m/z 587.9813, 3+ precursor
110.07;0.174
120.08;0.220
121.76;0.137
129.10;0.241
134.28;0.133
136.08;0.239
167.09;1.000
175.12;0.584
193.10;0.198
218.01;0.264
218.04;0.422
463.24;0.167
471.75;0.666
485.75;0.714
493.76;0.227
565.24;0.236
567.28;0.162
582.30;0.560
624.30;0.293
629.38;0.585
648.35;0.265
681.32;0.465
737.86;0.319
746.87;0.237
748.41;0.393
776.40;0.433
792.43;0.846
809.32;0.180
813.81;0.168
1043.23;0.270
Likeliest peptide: IRTYNQH(cam)YNNLLR [strong, 90%]
Modifications: carbamidomethylation on H7
Theoretical neutral mass: 1760.9070 Da
Precursor mass error: +8.5 ppm
Matched intensity: 60%
Cleavages seen: 9 of 12
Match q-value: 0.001
Organism: Homo sapiens
Observed mass: 1760.922 Da
Identified fragments:
792.43 → y6
485.75 → b7(2+)
629.38 → y5
175.12 → y1
582.30 → prec-NH3(3+)
681.32 → b10(2+)
776.40 → b6
748.41 → a6
737.86 → b11(2+)
624.30 → b9(2+)
648.35 → b5
136.08 → Imm-Y
746.87 → y11(2+)
493.76 → y7(2+)
110.07 → Imm-H
567.28 → b8(2+)

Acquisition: Sample: Homo sapiens. Proteins were proteolysed with trypsin. Spectra from Q Exactive, fragmentation method HCD.